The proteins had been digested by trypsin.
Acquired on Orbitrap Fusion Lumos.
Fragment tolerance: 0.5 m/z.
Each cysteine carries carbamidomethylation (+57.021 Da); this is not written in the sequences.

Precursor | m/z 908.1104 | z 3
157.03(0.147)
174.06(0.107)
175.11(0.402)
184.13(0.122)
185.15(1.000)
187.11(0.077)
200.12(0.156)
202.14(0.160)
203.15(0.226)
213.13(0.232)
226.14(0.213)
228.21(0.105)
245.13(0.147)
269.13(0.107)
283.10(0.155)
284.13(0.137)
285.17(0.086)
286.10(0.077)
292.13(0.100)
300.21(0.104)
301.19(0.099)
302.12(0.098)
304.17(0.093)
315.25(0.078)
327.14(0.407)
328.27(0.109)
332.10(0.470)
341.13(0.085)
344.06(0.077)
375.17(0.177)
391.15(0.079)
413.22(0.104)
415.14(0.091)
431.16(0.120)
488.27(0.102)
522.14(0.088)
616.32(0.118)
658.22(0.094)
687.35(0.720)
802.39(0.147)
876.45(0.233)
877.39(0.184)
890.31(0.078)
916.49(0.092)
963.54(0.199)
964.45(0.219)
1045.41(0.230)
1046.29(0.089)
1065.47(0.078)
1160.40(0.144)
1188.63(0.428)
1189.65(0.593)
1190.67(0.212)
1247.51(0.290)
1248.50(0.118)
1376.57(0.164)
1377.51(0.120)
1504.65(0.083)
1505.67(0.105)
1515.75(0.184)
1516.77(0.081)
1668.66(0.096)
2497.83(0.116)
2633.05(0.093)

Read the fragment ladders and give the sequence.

With m/z 908.1104 and charge 3+, the precursor has a neutral mass of 2721.309 Da.

Stepping through the y ions from the C-terminus, beginning from water plus a proton (19.018):
y1 175.11: +156.09 = R
y2 304.17: +129.06 = E
y3 375.17: +71.00 = A
y4 488.27: +113.10 = L/I
y5 616.32: +128.05 = K/Q
y6 687.35: +71.03 = A
y7 802.39: +115.04 = D
y8 916.49: +114.10 = N
y9 1045.41: +128.92 = E
y10 1160.40: +114.99 = D
y11 1247.51: +87.11 = S
y12 1376.57: +129.06 = E
y13 1504.65: +128.08 = K/Q
Subtracting the last y ion from MH+: 1217.67 = a gap (residues unknown)

b series, N-terminal residue first, counted from a proton (1.007):
b2 213.13: +212.12 = possibly D + P, or L/I + V
b3 300.21: +87.08 = S
b4 415.14: +114.93 = D

From b 415.14, y 1504.65 and the neutral mass: 803.53 = a gap (residues unknown)

From these steps alone: [212.12]SD[803.53](K/Q)ESDENDA(K/Q)LAER. L stands for leucine or isoleucine, which have the same mass.

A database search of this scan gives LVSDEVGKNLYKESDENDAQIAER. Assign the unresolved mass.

The gap of 212.12 is LV, calculated 212.152.
The gap of 803.53 is EVGKNLY, calculated 803.418.
Calculated mass 2721.309 Da; observed 2721.309 Da.

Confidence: near certain, 99%
Fragment ions: 175.11 = y1, 304.17 = y2, 375.17 = y3, 488.27 = y4, 245.13 = y4²⁺, 616.32 = y5, 687.35 = y6, 344.06 = y6²⁺, 802.39 = y7, 916.49 = y8, 1045.41 = y9, 1160.40 = y10, 1247.51 = y11, 1376.57 = y12, 1504.65 = y13, 213.13 = b2, 300.21 = b3, 415.14 = b4, 157.03 = y1-H2O, 283.10 = b3-NH3, 185.15 = a2, 1046.29 = y9 isotope, 1248.50 = y11 isotope, 1377.51 = y12 isotope